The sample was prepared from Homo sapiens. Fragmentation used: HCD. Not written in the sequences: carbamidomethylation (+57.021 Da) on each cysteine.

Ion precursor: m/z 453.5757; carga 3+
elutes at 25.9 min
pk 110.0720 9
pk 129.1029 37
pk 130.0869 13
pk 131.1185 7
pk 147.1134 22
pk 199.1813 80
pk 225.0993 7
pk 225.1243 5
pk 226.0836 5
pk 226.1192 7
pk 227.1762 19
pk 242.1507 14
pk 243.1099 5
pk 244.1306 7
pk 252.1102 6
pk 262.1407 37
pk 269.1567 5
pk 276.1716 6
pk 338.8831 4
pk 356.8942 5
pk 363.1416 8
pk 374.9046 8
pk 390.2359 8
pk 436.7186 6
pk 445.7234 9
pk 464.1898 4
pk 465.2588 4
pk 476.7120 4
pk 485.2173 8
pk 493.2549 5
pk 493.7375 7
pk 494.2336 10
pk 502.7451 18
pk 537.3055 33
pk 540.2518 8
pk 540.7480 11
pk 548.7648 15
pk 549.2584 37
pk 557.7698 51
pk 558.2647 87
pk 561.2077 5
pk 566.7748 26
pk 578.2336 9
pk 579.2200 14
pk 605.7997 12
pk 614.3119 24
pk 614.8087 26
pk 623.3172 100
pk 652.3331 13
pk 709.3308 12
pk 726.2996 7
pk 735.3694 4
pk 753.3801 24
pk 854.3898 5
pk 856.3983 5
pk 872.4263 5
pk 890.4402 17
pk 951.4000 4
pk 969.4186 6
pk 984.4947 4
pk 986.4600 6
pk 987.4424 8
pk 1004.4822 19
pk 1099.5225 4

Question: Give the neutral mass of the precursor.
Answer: M = (m/z − 1.00728) × 3 = 1357.705 Da.

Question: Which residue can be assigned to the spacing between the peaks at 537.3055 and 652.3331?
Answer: Between the peaks lies a gap of 115.0276, matching aspartate (D), for which the residue mass is 115.0269.

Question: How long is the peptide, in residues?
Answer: Number of residues: 11.

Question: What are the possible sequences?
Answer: ILQNHTDFKDK
Posterior probability: 99%

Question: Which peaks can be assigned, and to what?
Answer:
- y_1, 147.1134
- y_2, 262.1407
- y_3, 390.2359
- y_4, 537.3055
- y_4++, 269.1567
- y_5, 652.3331
- y_6, 753.3801
- y_7, 890.4402
- y_7++, 445.7234
- y_8, 1004.4822
- y_8++, 502.7451
- y_9++, 566.7748
- y_10++, 623.3172
- b_2, 227.1762
- y_1-H2O, 129.1029
- y_1-NH3, 130.0869
- y_2-H2O, 244.1306
- y_6-H2O, 735.3694
- y_7-H2O, 872.4263
- y_7-H2O++, 436.7186
- y_8-H2O++, 493.7375
- y_8-NH3++, 494.2336
- y_9-H2O++, 557.7698
- y_9-NH3++, 558.2647
- y_10-H2O++, 614.3119
- y_10-NH3++, 614.8087
- a_2, 199.1813
- int LQ, 242.1507
- int QN, 243.1099
- int NH, 252.1102
- int FK, 276.1716
- int LQNH, 493.2549
- imm. H, 110.0720

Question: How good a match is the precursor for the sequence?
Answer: Referenced to the computed m/z of 453.5736, the error is +4.6 ppm.

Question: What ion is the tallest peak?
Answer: Assignment for m/z 623.3172: y_10++, i.e. the last 10 residues (LQNHTDFKDK), charge 2+.